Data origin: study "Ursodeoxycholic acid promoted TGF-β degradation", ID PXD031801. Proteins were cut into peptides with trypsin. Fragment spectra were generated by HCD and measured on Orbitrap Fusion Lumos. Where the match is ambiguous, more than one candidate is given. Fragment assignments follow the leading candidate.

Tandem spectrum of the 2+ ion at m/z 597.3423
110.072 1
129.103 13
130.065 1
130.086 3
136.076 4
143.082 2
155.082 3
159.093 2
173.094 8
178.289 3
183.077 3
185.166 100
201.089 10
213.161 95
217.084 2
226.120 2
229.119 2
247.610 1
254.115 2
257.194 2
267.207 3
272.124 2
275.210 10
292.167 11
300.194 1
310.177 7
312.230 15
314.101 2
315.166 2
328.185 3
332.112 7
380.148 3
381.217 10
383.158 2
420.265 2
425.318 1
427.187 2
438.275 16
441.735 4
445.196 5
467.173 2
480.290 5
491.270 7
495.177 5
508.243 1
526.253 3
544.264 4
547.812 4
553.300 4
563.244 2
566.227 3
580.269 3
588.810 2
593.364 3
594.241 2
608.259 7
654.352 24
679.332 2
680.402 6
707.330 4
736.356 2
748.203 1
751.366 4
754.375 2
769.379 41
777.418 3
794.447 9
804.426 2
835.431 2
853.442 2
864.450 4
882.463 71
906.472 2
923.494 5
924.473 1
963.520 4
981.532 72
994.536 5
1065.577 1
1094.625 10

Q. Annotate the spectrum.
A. 275.210 -> y2 | 438.275 -> y3 | 553.300 -> y4 | 654.352 -> y5 | 769.379 -> y6 | 882.463 -> y7 | 441.735 -> y7²⁺ | 981.532 -> y8 | 491.270 -> y8²⁺ | 1094.625 -> y9 | 547.812 -> y9²⁺ | 213.161 -> b2 | 312.230 -> b3 | 425.318 -> b4 | 129.103 -> y1-H2O | 130.086 -> y1-NH3 | 420.265 -> y3-H2O | 751.366 -> y6-H2O | 864.450 -> y7-H2O | 963.520 -> y8-H2O | 185.166 -> a2 | 217.084 -> internal DT | 229.119 -> internal LD | 292.167 -> internal YK | 314.101 -> internal DTD-H2O | 332.112 -> internal DTD | 380.148 -> internal TDY | 445.196 -> internal LDTD | 495.177 -> internal DTDY | 508.243 -> internal TDYK | 136.076 -> immonium Y

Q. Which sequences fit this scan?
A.
- VLVLDTDYKK [99%]